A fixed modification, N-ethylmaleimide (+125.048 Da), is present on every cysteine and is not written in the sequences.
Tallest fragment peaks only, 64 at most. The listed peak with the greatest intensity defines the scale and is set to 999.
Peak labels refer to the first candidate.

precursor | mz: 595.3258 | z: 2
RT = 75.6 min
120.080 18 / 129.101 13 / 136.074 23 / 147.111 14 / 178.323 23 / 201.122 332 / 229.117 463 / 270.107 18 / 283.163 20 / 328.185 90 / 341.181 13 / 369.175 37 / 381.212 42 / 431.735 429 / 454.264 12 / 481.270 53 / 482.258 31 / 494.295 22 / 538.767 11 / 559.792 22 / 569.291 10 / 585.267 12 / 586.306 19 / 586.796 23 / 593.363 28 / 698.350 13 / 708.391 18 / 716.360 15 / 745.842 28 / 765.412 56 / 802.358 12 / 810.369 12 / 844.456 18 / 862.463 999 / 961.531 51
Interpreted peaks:
y8	862.46
b2	229.12
y8(2+)	431.74
a2	201.12
b3	328.19
y7	765.41
y9(2+)	481.27
y9	961.53
y3	381.21
int. VPGD	369.18
b5	482.26
y5	593.36
y4	494.30
y8-H2O	844.46
F immonium	120.08
y6	708.39
int. PGD	270.11
y1	147.11
y1-H2O	129.10
a5	454.26
int. PGDVIS	569.29
Candidate sequences:
- DLVPGDVISFK | very strong, 99%
Chemical formula: C55H88N12O17; Theoretical neutral mass: 1188.6390 Da; Mass error: -1.7 ppm; Matched intensity: 92%; Precursor neutral mass: 1188.637 Da; Specificity: one end was not made by the enzyme; Stretches of unproven order: D1-L2, S9-F10

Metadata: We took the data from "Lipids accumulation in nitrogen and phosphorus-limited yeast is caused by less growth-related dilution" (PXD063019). Species listed for the study: Yarrowia lipolytica and Rhodotorula toruloides. Enzyme: trypsin. Ion dissociation was performed by HCD.